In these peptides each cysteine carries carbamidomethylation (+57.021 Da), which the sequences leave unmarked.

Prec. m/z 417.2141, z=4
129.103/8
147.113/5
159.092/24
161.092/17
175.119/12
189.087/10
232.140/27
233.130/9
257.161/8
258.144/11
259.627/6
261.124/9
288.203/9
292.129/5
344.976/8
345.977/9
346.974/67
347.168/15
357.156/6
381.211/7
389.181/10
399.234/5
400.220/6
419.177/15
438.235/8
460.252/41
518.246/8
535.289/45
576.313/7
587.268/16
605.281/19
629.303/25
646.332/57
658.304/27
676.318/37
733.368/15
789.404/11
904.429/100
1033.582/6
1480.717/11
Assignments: y1 +K = 147.113; y3 +YQ = 438.235; y4 +P = 535.289; b4 = 419.177; b5 +V = 518.246; b5 2+ = 259.627; b6 +S = 605.281; b7 +A = 676.318; b8 +L = 789.404; b9 +D = 904.429; y1-H2O = 129.103; y2-H2O = 257.161; y2-NH3 = 258.144; b6-H2O = 587.268; b7-H2O = 658.304; internal-PY-CO = 233.130; internal-PY = 261.124; internal-YQ = 292.129; internal-PYQ = 389.181
Interpretation: HSGHVSALDINPYQK
Confidence: 0.99
Close rivals: none found
PTMs: none
Elemental formula: C73H112N22O23
Calculated mass: 1664.8271 Da
Explained intensity: 49%
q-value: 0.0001
Protein: Protein transport protein Sec31A isoform X1 (LOC113497802, A0A7E5VYH3)
Position in protein: 112-126
Measured neutral mass: 1664.827 Da
Order not fixed by the main ion series: H1-H4, I10-N11, Y13-Q14

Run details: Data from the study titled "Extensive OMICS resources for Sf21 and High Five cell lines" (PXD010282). The study's record names Spodoptera frugiperda and Trichoplusia ni. Sample details: strain: High Five; material: cells; extract: tryptic peptides, high pH reversed-phase prefractionated; method: MaxQuant Andromeda peak list, HCD FTMS. The digesting enzyme was trypsin. The peak lists were processed by MaxQuant, which moves fragments of known charge to their 1+ m/z.